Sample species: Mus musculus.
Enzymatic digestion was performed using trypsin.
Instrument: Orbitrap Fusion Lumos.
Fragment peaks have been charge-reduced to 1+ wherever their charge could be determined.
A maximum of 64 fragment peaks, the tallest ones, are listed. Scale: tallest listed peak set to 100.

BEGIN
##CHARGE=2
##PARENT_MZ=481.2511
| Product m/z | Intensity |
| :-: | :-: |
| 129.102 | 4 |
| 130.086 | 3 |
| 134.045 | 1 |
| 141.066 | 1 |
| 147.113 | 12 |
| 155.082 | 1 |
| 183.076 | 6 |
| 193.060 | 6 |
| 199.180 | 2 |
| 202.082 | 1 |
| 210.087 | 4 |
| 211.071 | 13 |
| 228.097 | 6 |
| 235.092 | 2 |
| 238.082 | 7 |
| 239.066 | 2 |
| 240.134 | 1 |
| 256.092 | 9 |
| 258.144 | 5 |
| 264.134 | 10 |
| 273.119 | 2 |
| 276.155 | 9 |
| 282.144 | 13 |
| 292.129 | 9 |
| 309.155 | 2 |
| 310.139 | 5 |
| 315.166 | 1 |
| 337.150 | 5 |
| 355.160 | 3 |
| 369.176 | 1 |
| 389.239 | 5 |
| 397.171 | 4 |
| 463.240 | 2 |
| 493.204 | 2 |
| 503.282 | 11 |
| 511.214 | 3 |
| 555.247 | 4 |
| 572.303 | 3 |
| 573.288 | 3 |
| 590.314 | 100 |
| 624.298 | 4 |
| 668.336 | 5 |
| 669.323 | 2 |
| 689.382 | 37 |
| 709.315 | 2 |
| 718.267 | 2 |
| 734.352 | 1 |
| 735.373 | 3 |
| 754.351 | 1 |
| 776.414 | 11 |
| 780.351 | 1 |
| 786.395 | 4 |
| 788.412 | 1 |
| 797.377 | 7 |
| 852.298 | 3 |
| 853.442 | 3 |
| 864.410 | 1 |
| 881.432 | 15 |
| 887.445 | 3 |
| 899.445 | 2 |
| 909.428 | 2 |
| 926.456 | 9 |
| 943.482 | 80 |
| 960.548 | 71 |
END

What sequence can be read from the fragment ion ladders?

From precursor m/z 481.2511 and charge 2+, the neutral mass comes to 960.488 Da.

Here is the y series, read from the C-terminus and starting from water plus a proton (19.018):
y1 147.113: +128.095 = K
y2 276.155: +129.042 = E
y3 389.239: +113.084 = L/I
y4 503.282: +114.043 = N
y5 590.314: +87.032 = S
y6 689.382: +99.068 = V
y7 776.414: +87.032 = S
Gap between the last y ion and the whole peptide (MH+): 185.08 = Q with the terminal +57.02

Peptide matched to the spectrum: (+57.02)-QSVSNLEK, computed mass 960.488 Da. The mass differences alone cannot distinguish L from I.

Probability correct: 0.85
Interpreted peaks:
- 147.113: y1+
- 276.155: y2+
- 389.239: y3+
- 503.282: y4+
- 590.314: y5+
- 689.382: y6+
- 776.414: y7+
- 273.119: b2+
- 129.102: y1-H2O+
- 130.086: y1-NH3+
- 258.144: y2-H2O+
- 572.303: y5-H2O+
- 573.288: y5-NH3+
- 256.092: b2-NH3+
- 355.160: b3-NH3+
- 555.247: b5-H2O+
- 668.336: b6-H2O+
- 669.323: b6-NH3+
- 797.377: b7-H2O+
- 202.082: internal SN
- 315.166: internal SNL